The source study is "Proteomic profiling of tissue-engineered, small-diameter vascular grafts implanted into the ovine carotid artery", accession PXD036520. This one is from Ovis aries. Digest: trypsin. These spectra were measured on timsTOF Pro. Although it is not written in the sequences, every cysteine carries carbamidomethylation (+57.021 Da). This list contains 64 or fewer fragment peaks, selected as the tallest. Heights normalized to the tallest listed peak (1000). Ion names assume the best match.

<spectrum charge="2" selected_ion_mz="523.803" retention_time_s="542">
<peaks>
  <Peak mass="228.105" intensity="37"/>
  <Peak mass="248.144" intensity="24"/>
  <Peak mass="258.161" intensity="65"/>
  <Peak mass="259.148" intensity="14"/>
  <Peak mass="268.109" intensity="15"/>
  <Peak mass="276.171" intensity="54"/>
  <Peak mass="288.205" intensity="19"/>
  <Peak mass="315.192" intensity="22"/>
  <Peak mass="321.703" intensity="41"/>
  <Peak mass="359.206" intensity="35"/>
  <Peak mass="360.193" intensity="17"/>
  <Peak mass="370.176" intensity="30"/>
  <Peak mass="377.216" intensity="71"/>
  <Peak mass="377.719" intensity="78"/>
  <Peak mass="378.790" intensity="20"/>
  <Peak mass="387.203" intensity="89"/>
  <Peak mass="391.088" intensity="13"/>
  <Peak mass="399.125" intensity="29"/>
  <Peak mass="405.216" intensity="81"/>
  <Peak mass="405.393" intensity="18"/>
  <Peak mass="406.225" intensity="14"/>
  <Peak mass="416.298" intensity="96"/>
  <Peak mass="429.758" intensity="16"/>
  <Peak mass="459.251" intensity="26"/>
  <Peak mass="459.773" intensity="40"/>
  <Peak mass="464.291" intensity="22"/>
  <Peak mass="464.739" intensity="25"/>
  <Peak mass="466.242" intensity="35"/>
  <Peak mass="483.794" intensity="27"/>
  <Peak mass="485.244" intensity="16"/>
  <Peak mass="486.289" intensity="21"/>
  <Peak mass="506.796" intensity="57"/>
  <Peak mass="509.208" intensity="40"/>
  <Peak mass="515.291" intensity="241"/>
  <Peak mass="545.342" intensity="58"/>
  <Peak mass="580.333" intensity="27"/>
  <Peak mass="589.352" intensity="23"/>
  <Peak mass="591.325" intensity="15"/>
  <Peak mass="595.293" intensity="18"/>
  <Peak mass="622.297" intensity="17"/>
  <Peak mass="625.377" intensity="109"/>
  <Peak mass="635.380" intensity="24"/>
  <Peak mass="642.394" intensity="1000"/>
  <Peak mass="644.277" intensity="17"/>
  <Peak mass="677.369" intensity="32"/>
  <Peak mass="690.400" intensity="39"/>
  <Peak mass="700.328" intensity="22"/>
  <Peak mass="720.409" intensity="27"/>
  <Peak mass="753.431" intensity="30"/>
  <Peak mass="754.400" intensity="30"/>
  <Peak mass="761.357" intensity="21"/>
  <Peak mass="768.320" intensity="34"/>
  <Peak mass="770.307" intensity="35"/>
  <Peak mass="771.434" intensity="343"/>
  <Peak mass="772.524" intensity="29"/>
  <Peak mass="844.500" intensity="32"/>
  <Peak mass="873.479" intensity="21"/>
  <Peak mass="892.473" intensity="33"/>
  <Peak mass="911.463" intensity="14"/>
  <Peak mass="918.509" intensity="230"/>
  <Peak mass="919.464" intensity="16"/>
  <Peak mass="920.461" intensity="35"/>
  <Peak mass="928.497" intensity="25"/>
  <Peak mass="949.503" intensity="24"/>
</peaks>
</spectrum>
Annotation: y2 +LR (288.205), y3 +K (416.298), y4 +E (545.342), y5 +P (642.394), y5^2+ (321.703), y6 +E (771.434), y7 +F (918.509), b2 +KF (276.171), b3 +E (405.216), y5-NH3 (625.377), y6-H2O (753.431), y6-NH3 (754.400), b2-H2O (258.161), b2-NH3 (259.148), b3-H2O (387.203), b4-NH3 (485.244), a3 (377.216), parent-NH3^2+ (515.291)
Proposed peptide: KFEPEKLR
Confidence: 0.99
Elemental formula: C48H79N13O13
Monoisotopic mass: 1045.5920 Da
Share of listed intensity explained: 68%
Measured neutral mass: 1045.591 Da
Order not shown by the fragments: L7-R8